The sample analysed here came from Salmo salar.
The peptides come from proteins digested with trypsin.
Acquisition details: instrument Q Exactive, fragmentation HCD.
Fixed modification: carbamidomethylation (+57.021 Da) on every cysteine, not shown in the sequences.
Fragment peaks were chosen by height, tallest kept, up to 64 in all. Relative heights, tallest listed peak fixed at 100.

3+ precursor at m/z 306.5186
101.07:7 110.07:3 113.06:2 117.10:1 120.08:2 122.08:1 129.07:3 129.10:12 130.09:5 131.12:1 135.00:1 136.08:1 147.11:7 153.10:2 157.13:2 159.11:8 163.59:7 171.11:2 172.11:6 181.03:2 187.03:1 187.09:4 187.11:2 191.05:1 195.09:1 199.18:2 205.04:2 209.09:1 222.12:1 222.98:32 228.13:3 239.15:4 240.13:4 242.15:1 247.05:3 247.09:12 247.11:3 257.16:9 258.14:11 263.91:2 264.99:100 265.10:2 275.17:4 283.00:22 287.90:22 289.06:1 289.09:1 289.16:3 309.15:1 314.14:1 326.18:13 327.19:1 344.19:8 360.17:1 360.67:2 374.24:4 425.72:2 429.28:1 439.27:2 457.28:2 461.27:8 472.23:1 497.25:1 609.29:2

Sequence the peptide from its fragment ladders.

Since the precursor at m/z 306.5186 has charge 3+, its neutral mass is 916.534 Da.

Beginning at water plus a proton (19.018), read the y ions from the C-terminus:
y1 147.11: +128.09 = K
y2 275.17: +128.06 = Q
y3 374.24: +99.07 = V
y4 461.27: +87.03 = S
Spacing between the final y ion and MH+: 456.27 = residues not identified by this step

b fragments, read from the N-terminus, starting with one proton (1.007):
b? 257.16: +256.15 = tentatively K + Q, order unknown
b? 344.19: +87.03 = S
b? 457.28: +113.09 = L/I

Together the steps give [256.15 Da]SLSVQK, with each open stretch written as its mass. Mass does not tell L from I, so L stands for either.

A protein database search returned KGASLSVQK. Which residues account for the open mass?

Gap 256.15 -> KGA (256.154)
Its calculated mass is 916.534 Da, and the precursor gives 916.534.

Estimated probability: 0.99
Interpreted peaks: 101.07 is imm(Q), 120.08 is b3-H2O++, 129.10 is y1-H2O, 130.09 is y1-NH3, 147.11 is y1, 163.59 is b4-H2O++, 239.15 is b3-H2O, 240.13 is b3-NH3, 257.16 is b3, 258.14 is y2-NH3, 275.17 is y2, 326.18 is b4-H2O, 344.19 is b4, 374.24 is y3, 429.28 is a5, 439.27 is b5-H2O, 457.28 is b5, 461.27 is y4